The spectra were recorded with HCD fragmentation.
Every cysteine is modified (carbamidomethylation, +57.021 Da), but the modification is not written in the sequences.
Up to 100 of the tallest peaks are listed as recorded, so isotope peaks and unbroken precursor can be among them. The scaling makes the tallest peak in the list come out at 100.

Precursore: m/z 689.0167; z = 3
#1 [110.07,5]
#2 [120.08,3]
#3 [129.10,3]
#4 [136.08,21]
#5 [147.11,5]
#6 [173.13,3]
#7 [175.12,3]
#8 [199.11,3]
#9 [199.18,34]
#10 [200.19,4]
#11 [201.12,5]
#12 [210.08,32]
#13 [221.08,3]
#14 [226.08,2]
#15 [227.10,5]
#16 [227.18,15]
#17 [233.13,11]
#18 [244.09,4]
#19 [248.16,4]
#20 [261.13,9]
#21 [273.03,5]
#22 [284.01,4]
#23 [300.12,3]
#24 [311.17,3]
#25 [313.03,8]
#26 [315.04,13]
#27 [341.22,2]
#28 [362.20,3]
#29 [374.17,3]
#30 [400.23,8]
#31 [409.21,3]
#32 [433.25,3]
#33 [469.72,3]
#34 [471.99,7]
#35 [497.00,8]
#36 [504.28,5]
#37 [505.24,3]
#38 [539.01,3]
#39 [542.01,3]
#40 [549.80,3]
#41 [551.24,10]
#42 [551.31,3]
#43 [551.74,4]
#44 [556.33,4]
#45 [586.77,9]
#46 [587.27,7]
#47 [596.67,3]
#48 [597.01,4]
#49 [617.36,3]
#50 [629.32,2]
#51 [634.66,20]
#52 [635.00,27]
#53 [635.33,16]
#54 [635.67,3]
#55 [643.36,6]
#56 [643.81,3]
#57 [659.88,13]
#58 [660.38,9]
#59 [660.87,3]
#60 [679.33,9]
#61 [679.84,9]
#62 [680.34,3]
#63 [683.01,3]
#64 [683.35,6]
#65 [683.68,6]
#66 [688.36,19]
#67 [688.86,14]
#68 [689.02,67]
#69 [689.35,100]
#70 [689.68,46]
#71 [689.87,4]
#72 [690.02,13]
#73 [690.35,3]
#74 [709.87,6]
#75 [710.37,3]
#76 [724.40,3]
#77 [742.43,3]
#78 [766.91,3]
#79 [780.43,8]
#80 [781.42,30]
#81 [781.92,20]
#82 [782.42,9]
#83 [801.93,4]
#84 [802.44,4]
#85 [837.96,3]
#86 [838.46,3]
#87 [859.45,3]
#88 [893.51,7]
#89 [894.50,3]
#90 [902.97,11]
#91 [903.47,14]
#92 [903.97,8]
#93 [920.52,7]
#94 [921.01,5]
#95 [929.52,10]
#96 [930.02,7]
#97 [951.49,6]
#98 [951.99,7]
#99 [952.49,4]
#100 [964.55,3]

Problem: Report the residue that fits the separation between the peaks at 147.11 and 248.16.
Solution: The gap comes to 101.05. The residue that fits is threonine (T), residue mass 101.05.

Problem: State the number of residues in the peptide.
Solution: Peptide length = 19 residues.

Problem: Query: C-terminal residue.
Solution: K (lysine).

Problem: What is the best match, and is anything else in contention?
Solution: YPSDAISTEHAIYLAANTK
Probability correct: 99%
Other possibilities: nothing close

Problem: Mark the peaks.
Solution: [(110.07, "Imm-H"), (129.10, "y1-H2O+"), (136.08, "Imm-Y"), (147.11, "y1+"), (233.13, "a2+"), (248.16, "y2+"), (261.13, "b2+"), (300.12, "int. PSD"), (362.20, "y3+"), (433.25, "y4+"), (504.28, "y5+"), (551.24, "b10++"), (551.31, "y10++"), (551.74, "b10++ 13C"), (586.77, "b11++"), (587.27, "b11++ 13C"), (617.36, "y6+"), (634.66, "y18+++"), (635.00, "y18+++ 13C"), (635.33, "y18+++ 13C2"), (635.67, "y18+++ 13C3"), (683.01, "precursor-H2O+++"), (683.35, "precursor-NH3+++"), (683.68, "precursor-NH3+++ 13C"), (689.02, "precursor+++"), (689.35, "precursor+++ 13C"), (689.68, "precursor+++ 13C2"), (690.02, "precursor+++ 13C3"), (709.87, "y13++"), (710.37, "y13++ 13C"), (780.43, "y7+"), (801.93, "y15++"), (802.44, "y15++ 13C"), (859.45, "y16++"), (893.51, "y8+"), (902.97, "y17++"), (903.47, "y17++ 13C"), (903.97, "y17++ 13C2"), (951.49, "y18++"), (951.99, "y18++ 13C"), (952.49, "y18++ 13C2"), (964.55, "y9+")]